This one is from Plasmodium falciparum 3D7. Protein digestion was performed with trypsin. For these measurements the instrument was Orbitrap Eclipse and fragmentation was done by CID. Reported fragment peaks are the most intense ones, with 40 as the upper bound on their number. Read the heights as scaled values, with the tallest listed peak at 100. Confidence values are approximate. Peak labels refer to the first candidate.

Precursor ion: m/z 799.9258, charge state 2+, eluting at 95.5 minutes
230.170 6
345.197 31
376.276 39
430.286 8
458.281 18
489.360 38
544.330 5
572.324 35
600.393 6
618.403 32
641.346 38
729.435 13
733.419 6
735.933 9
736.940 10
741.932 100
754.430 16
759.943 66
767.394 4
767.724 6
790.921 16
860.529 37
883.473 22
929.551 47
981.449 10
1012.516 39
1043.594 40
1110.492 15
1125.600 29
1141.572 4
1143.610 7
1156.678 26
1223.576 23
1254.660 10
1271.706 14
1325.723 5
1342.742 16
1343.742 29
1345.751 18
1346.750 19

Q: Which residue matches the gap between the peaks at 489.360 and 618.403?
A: Difference 129.043, in line with glutamate (E) (residue mass 129.043).

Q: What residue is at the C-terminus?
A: Lysine, symbol K.

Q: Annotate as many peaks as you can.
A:
y6-H3PO4+ 929.551
y7-H3PO4+ 1043.594
y1+ 376.276
b7-H3PO4+ 1012.516
y2+ 489.360
b4-H3PO4+ 641.346
y5+ 860.529
b3+ 572.324
y3+ 618.403
b1+ 345.197
b8-H3PO4+ 1125.600
y8-H3PO4+ 1156.678
b8+ 1223.576
b6-H3PO4+ 883.473
b2+ 458.281
b5-H3PO4+ 754.430
precursor-H2O++ 790.921
b7+ 1110.492
y4-H2O+ 729.435
y8+ 1254.660
b6+ 981.449
a2+ 430.286
intact tag 230.170
y3-H2O+ 600.393
a3+ 544.330
y7+ 1141.572

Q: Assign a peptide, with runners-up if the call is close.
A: {"[+229.1629]-DINS[+79.9663]LEEIK[+229.1629]": "firm"}

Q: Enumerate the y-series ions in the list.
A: y1, y2, y3, y5, y7 and y8.

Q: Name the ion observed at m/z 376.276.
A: The peak at m/z 376.276 is y1+: the last residue (K), charge 1+.

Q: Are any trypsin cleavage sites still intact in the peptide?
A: Zero.